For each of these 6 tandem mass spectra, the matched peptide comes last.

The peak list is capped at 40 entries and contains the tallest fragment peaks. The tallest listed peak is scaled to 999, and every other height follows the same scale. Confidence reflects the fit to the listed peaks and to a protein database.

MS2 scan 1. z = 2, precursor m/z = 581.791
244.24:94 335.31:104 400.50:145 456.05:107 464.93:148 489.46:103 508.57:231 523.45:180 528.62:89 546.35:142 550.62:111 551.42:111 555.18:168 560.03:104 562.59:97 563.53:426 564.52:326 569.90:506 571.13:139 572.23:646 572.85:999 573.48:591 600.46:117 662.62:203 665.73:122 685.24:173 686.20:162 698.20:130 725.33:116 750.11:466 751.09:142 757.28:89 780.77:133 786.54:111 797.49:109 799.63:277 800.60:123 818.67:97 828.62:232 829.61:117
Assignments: 335.31 = y3, 400.50 = y7²⁺, 464.93 = y8²⁺, 508.57 = y9²⁺, 563.53 = y5, 572.85 = precursor-H2O²⁺, 600.46 = b5, 662.62 = y6, 799.63 = y7, 800.60 = y7 isotope, 828.62 = b7, 829.61 = b7 isotope
Peptide call: FSEHVLDSTK
Confidence: 0.99
Intensity explained: 37%; Neutral mass: 1161.567 Da

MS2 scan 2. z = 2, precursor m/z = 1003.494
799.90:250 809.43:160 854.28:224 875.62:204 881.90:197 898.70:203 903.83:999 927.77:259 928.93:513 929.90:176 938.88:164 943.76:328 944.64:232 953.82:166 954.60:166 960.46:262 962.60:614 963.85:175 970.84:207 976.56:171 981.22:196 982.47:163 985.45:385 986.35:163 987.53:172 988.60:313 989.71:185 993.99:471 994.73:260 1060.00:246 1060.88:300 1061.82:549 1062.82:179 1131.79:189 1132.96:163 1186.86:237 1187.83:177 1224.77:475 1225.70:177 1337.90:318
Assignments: 875.62 = y7, 927.77 = b9-H2O, 962.60 = y8, 994.73 = precursor-H2O²⁺, 1061.82 = y9, 1062.82 = y9 isotope, 1131.79 = b11, 1132.96 = b11 isotope, 1224.77 = y10, 1225.70 = y10 isotope, 1337.90 = y11
Peptide call: QLASVAVLYVSDYGYSDR
Confidence: 0.90
Intensity explained: 31%; Neutral mass: 2004.973 Da

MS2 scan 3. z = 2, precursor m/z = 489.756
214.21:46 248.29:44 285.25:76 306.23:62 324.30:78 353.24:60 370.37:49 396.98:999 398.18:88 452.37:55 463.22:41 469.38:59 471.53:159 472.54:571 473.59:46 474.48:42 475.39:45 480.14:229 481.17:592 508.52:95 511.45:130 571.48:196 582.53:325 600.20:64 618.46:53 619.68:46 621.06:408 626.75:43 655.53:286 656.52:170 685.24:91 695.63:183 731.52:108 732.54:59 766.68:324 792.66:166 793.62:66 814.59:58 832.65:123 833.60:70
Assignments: 248.29 = y2, 306.23 = b3-H2O, 324.30 = b3, 396.98 = y6²⁺, 471.53 = b4, 481.17 = precursor-H2O²⁺, 508.52 = y4, 618.46 = b5, 655.53 = y5, 731.52 = b6, 732.54 = b6 isotope, 792.66 = y6, 793.62 = y6 isotope, 814.59 = b7-H2O, 832.65 = b7, 833.60 = b7 isotope
Peptide call: GEHFFITK
Confidence: 0.99
Intensity explained: 47%; Neutral mass: 977.497 Da

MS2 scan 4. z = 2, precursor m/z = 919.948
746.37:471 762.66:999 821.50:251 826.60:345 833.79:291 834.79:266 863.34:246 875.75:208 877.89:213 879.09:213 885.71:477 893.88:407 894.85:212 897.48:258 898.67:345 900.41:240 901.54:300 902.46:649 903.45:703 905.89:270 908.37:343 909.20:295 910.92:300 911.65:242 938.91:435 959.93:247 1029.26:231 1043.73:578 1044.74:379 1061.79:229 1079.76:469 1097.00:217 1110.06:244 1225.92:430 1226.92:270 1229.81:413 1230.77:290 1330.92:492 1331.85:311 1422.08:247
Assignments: 1043.73 = y9, 1044.74 = y9 isotope, 1229.81 = y10, 1230.77 = y10 isotope, 1330.92 = y11, 1331.85 = y11 isotope
Peptide call: GPLQLTWNYNYDAAGR
Confidence: 0.90
Intensity explained: 18%; Neutral mass: 1837.881 Da

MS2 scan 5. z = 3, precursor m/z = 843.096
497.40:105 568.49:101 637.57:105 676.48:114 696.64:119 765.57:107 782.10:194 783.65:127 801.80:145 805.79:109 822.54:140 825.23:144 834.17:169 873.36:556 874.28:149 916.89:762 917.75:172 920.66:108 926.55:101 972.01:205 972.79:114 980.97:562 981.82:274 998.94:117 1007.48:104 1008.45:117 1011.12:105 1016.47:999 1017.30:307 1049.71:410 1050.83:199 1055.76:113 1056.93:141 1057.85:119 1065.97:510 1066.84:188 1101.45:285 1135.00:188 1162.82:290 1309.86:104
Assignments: 497.40 = b6, 568.49 = b7, 696.64 = b8, 765.57 = b9-H2O, 782.10 = y21³⁺, 783.65 = b9, 873.36 = y14²⁺, 916.89 = y15²⁺, 980.97 = y16²⁺, 1016.47 = y17²⁺, 1065.97 = y18²⁺, 1101.45 = y19²⁺
Peptide call: AIAAAVAQSPEFQAFAEDIFM[Oxidation]KR
Confidence: 0.90
Intensity explained: 49%; Neutral mass: 2526.266 Da

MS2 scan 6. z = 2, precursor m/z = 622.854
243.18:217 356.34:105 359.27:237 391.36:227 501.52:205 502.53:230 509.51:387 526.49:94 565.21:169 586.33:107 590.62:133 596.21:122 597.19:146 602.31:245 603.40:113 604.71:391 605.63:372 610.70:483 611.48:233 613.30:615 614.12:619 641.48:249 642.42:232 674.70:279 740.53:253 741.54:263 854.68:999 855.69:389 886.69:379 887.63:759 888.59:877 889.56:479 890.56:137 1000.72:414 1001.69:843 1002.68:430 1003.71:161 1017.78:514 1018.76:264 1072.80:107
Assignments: 359.27 = y3, 391.36 = b3, 509.51 = y9²⁺, 614.12 = precursor-H2O²⁺, 740.53 = y7-NH3, 854.68 = y8, 855.69 = y8 isotope, 886.69 = b8, 1017.78 = y9, 1018.76 = y9 isotope
Peptide call: VKYPIVADPSR
Confidence: 0.90
Intensity explained: 32%; Neutral mass: 1243.693 Da

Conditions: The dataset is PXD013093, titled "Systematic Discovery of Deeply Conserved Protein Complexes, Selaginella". The sample was obtained from Selaginella moellendorffii. Enzyme used for proteolysis: trypsin. The mass spectrometer was Orbitrap Fusion Lumos. Fragment m/z values are accurate only to about 0.5.